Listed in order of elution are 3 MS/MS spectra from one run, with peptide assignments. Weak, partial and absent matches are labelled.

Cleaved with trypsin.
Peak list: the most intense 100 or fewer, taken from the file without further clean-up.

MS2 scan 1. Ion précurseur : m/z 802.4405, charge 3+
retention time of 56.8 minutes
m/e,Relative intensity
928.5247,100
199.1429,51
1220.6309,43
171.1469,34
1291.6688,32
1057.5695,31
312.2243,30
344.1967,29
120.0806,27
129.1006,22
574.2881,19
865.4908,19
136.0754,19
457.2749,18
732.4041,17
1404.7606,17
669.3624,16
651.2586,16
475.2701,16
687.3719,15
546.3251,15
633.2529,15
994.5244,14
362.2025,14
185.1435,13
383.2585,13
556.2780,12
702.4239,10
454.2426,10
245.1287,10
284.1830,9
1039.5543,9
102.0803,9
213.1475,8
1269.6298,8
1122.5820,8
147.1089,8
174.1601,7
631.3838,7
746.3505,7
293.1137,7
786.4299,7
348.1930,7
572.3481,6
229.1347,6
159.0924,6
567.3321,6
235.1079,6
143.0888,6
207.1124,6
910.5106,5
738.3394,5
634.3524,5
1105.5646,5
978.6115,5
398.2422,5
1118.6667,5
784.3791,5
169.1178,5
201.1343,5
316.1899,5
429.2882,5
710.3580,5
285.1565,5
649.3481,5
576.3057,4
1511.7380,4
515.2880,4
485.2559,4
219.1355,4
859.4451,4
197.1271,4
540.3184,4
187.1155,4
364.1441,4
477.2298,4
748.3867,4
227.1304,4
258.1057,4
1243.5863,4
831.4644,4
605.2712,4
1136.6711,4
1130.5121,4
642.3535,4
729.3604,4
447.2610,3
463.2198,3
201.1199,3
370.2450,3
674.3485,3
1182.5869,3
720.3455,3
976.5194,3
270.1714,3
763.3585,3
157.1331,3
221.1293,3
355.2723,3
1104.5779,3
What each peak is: y5 (631.3838) | y5 2+ (316.1899) | y6 +A (702.4239) | y7 +Y (865.4908) | y8 +E (994.5244) | y9 +Q (1122.5820) | y10 +F (1269.6298) | b4 (285.1565) | b5 +L (398.2422) | b10 (978.6115) | b12 +GT (1136.6711) | y3-H2O (370.2450) | y8-H2O (976.5194) | y9-H2O (1104.5779) | y9-NH3 (1105.5646) | b12-H2O (1118.6667) | F immonium (120.0806) | Y immonium (136.0754)
Match: AAAALKPELLGTFQEYASK[+27.9949]QLK
Probability correct: 30%
Competing matches: AAAALKPELLGTFQEYAS[+27.9949]KQLK (10%)

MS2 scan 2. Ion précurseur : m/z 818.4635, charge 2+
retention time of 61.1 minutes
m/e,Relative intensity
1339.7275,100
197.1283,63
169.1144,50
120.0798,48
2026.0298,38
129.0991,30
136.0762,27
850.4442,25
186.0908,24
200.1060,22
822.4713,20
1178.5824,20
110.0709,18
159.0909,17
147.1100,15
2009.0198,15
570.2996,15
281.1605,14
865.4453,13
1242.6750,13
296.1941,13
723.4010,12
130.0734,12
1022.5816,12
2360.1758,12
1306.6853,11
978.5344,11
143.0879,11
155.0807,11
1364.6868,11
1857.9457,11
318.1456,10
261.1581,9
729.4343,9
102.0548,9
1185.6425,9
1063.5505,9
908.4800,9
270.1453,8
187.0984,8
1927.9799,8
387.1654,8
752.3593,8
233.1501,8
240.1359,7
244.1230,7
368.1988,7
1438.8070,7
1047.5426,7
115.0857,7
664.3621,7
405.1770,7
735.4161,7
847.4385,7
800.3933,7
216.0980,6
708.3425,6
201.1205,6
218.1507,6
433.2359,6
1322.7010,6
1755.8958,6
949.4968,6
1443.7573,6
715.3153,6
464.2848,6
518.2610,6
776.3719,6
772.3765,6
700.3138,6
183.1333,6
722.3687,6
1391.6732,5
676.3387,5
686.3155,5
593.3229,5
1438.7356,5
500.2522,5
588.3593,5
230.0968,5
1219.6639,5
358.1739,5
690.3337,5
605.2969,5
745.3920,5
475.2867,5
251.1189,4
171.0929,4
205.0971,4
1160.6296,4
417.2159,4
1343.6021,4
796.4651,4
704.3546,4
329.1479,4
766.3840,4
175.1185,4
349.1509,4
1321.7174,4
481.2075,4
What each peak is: y1 +K (147.1100) | y2 +N (261.1581) | y4 +IT (475.2867) | y5 +L (588.3593) | y7 +SF (822.4713) | y9 +SI (1022.5816) | y10 +Y (1185.6425) | y10 2+ (593.3229) | y11 +G (1242.6750) | y12 +P (1339.7275) | y13 +V (1438.8070) | b2 +VP (197.1283) | b3 +V (296.1941) | b10 (1047.5426) | b11 +L (1160.6296) | y12-H2O (1321.7174) | y12-NH3 (1322.7010) | int PGY (318.1456) | int PGYS (405.1770) | int PGYSI (518.2610) | F immonium (120.0798) | Y immonium (136.0762)
Match: VPVPGYSISFLITNK isolated at M+1
Probability correct: 99%
Intensity explained: 35%
Residues the ladder does not order: V1-P2, S7-I8, S9-F10, I12-T13

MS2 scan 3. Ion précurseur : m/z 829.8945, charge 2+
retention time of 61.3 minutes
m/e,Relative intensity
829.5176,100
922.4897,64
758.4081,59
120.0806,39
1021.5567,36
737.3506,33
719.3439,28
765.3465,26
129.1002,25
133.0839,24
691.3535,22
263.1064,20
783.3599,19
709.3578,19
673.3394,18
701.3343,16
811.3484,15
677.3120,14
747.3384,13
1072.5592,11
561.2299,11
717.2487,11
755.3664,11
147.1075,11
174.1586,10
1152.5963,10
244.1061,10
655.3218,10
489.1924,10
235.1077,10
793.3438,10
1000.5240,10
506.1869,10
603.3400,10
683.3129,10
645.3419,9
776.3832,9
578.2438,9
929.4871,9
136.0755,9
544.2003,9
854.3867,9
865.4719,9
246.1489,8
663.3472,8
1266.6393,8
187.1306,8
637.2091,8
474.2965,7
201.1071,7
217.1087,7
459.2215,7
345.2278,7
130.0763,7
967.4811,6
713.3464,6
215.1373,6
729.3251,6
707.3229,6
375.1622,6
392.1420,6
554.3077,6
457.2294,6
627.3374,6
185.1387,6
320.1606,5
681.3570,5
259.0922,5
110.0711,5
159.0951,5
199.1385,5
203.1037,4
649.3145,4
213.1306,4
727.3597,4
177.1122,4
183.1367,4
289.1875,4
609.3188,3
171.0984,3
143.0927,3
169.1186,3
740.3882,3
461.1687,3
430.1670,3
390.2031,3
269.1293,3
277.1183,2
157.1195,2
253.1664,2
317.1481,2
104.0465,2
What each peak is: y4 (474.2965) | y5 +E (603.3400) | y7 +YV (865.4719) | y8 +G (922.4897) | y9 +V (1021.5567) | y10 +M (1152.5963) | y11 +N (1266.6393) | b2 +FD (263.1064) | b3 +E (392.1420) | b4 +N (506.1869) | y13-NH3 2+ (747.3384) | a2 (235.1077) | int VGY (320.1606) | int VEEV (457.2294) | F immonium (120.0806) | Y immonium (136.0755)
Match: FDENMVGYVEEVVK isolated at M+1
Probability correct: 99%
Intensity explained: 24%
Residues the ladder does not order: F1-D2, Y8-V9, E11-K14